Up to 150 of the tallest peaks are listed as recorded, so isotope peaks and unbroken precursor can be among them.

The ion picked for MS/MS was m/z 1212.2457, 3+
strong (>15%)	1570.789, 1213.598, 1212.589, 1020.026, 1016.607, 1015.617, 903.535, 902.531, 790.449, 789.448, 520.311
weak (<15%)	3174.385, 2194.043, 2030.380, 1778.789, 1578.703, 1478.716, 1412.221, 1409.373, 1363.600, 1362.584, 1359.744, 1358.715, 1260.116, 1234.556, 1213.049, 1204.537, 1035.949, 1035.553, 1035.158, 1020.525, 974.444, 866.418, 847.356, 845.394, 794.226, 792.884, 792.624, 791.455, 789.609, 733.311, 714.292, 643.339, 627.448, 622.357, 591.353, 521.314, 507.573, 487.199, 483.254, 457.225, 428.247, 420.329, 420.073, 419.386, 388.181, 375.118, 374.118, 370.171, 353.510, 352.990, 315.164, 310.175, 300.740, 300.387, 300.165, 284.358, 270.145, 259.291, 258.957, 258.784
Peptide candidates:
- DEELSSALEKMENQSENNDIDEVIIPTAPLYK (fairly confident, 90%)
Chemical formula: C155H248N38O60S | Theoretical neutral mass: 3633.7244 Da | Precursor error: -2.5 ppm | Source protein: Tumor susceptibility gene 101 protein (TSG101, Q99816) | Organism: Homo sapiens | Order not fixed by the main ion series: D1-E3, S5-L8, K10-E12, N13-D21, E22-V23, P26-T27, P29-L30, Y31-K32
Peaks accounted for: PTA internal at 270.15, y2 at 310.18, b3 at 374.12, b3 iso1 at 375.12, IDEV internal at 457.23, b4 at 487.20, y4 at 520.31, y4 iso1 at 521.31, y5 at 591.35, y11²⁺ at 622.36, PTAPLY internal at 643.34, b7-H2O at 714.29, y7 at 789.45, y7 iso1 at 790.45, y7 iso2 at 791.46, b8 at 845.39, y8 at 902.53, y8 iso1 at 903.54, b9 at 974.44, y9 at 1015.62, b12 at 1362.58, y26-H2O²⁺ at 1478.72

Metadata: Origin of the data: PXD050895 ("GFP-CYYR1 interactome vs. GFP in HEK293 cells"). The sample was prepared from Homo sapiens. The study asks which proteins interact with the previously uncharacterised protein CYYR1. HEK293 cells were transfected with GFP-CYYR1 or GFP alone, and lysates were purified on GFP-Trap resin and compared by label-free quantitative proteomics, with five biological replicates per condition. Sample conditions: strain: HEK293; material: cell lysate; extract: GFP-Trap affinity pull-down. Proteolytic enzyme: trypsin. Spectra from Q Exactive HF-X, fragmentation method HCD.